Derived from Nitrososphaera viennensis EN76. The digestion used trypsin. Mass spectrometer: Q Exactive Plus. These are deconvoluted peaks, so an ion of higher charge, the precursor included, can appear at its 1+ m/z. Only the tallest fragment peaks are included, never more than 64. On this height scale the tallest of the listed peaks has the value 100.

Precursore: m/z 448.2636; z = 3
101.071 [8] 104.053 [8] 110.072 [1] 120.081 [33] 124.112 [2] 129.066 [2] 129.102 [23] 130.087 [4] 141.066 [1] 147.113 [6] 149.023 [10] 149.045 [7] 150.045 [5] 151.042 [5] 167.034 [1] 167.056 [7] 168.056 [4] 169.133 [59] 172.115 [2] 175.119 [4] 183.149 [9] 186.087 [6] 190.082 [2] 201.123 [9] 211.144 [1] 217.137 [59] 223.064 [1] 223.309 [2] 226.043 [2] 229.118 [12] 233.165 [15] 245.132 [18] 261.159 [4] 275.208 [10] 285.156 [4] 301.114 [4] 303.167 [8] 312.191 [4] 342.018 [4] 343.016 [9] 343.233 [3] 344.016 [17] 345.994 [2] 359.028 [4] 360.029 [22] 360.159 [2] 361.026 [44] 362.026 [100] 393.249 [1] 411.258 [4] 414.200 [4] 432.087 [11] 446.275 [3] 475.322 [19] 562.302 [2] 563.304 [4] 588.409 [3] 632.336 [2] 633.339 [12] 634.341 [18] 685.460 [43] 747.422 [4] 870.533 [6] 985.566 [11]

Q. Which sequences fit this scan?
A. LMLDGQPITVKK
ID confidence: 0.99
Also possible: -

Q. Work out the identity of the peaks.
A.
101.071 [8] [imm(Q)] 104.053 [8] [imm(M)] 110.072 [1] [?] 120.081 [33] [?] 124.112 [2] [?] 129.066 [2] [?] 129.102 [23] [y1-H2O] 130.087 [4] [y1-NH3] 141.066 [1] [?] 147.113 [6] [y1] 149.023 [10] [?] 149.045 [7] [?] 150.045 [5] [?] 151.042 [5] [?] 167.034 [1] [?] 167.056 [7] [?] 168.056 [4] [?] 169.133 [59] [?] 172.115 [2] [?] 175.119 [4] [?] 183.149 [9] [?] 186.087 [6] [?] 190.082 [2] [?] 201.123 [9] [?] 211.144 [1] [?] 217.137 [59] [a2] 223.064 [1] [?] 223.309 [2] [?] 226.043 [2] [?] 229.118 [12] [?] 233.165 [15] [?] 245.132 [18] [b2] 261.159 [4] [?] 275.208 [10] [y2] 285.156 [4] [?] 301.114 [4] [int. DGQ] 303.167 [8] [?] 312.191 [4] [int. PIT] 342.018 [4] [?] 343.016 [9] [?] 343.233 [3] [y6 2+] 344.016 [17] [?] 345.994 [2] [?] 359.028 [4] [?] 360.029 [22] [?] 360.159 [2] [int. MLD] 361.026 [44] [?] 362.026 [100] [?] 393.249 [1] [?] 411.258 [4] [int. PITV] 414.200 [4] [int. LDGQ] 432.087 [11] [?] 446.275 [3] [?] 475.322 [19] [y4] 562.302 [2] [?] 563.304 [4] [?] 588.409 [3] [y5] 632.336 [2] [?] 633.339 [12] [?] 634.341 [18] [?] 685.460 [43] [y6] 747.422 [4] [?] 870.533 [6] [y8] 985.566 [11] [y9]

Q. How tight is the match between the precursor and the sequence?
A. The error is 0.0 ppm, given a calculated m/z of 448.2636.

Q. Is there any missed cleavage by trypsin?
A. Yes, 1; the enzyme did not cut after K11.

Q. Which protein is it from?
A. Biotin carboxyl carrier protein of putative acetyl-CoA/ propionyl-CoA carboxylase (accA, A0A060HPY2), residues 69 to 80.